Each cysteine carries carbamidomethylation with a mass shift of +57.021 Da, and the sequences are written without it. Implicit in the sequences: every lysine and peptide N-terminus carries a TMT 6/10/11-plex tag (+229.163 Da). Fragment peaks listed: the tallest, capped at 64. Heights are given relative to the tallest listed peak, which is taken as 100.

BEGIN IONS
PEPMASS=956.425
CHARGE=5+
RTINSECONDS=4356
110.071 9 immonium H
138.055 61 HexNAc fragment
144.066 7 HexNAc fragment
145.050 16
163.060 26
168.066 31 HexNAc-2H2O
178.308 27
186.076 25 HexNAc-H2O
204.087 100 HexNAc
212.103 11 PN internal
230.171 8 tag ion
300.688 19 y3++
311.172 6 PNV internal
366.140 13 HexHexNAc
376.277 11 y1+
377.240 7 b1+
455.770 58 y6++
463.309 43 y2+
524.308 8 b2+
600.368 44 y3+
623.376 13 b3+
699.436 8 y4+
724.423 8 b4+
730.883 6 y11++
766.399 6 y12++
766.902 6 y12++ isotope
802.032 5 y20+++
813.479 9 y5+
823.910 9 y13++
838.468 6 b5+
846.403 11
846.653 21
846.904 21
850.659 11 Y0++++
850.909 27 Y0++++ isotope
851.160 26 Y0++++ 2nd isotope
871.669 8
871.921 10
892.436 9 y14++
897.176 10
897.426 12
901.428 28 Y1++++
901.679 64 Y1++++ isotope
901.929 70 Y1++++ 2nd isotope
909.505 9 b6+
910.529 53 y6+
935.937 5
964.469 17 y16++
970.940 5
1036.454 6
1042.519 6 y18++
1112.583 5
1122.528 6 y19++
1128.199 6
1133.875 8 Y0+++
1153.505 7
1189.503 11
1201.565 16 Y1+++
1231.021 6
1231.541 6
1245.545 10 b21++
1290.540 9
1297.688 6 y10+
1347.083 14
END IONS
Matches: {"FFVTN(+1378.48)ASCCGVGSHDAYGCGLPNVHSK": 0.90}
PTMs: an N-glycan of composition HexNAc2Hex6 on N5
Chemical formula: C193[13C]8H311N41[15N]2O84S3
Calculated monoisotopic mass: 4777.0757 Da
Explained intensity: 79%
Bonds covered: 21 of 26
Residues whose order the peaks leave open: G10-V11, G12-S13, G18-L21

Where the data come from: The sample material stems from Arabidopsis thaliana. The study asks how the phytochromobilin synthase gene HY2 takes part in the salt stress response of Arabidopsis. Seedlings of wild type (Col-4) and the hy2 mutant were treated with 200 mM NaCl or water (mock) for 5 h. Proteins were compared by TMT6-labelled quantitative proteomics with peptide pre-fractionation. Seedlings lysed in urea/SDS buffer, FASP digestion, TMT6 labelling, offline pre-fractionation on Ultimate 3000, nano-LC-MS/MS on Orbitrap Fusion Lumos with EASY-nLC; Proteome Discoverer 2.1 and Scaffold Q+. Experimental condition: strain: Col-4; material: seedlings; genotype: wild type; medium: half-strength Murashige and Skoog, 1% sucrose, agar; fraction: 5. Enzyme: trypsin. Instrument: Orbitrap Fusion Lumos; fragmentation: HCD.